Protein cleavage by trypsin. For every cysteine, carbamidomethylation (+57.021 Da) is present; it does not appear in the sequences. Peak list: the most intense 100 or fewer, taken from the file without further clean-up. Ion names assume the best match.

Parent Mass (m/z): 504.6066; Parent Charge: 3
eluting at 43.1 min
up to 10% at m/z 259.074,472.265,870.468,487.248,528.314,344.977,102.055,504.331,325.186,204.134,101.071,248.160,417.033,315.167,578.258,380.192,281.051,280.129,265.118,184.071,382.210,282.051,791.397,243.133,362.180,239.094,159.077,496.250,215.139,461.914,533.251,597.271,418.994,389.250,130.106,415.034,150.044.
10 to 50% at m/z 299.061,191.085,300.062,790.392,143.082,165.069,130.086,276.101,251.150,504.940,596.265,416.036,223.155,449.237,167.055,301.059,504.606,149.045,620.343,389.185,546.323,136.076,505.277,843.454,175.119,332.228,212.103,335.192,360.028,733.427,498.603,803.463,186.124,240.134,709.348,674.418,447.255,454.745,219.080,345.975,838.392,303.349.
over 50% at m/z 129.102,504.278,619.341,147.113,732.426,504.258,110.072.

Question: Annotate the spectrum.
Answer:
y1: 147.113
y3: 332.228
y4: 447.255
y5: 546.323
y6: 674.418
y7: 803.463
b2: 251.150
b3: 380.192
b5: 596.265
b6: 709.348
b7: 838.392
y1-H2O: 129.102
y1-NH3: 130.086
y5-H2O: 528.314
b3-H2O: 362.180
b5-H2O: 578.258
a2: 223.155
prec-H2O+++: 498.603
prec+++: 504.606
imm(E): 102.055
imm(H): 110.072
y1-H2O iso1: 130.106
prec+++ iso1: 504.940
prec+++ iso2: 505.277
b5 iso1: 597.271

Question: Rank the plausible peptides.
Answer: HLESELEKVDGKK (99%)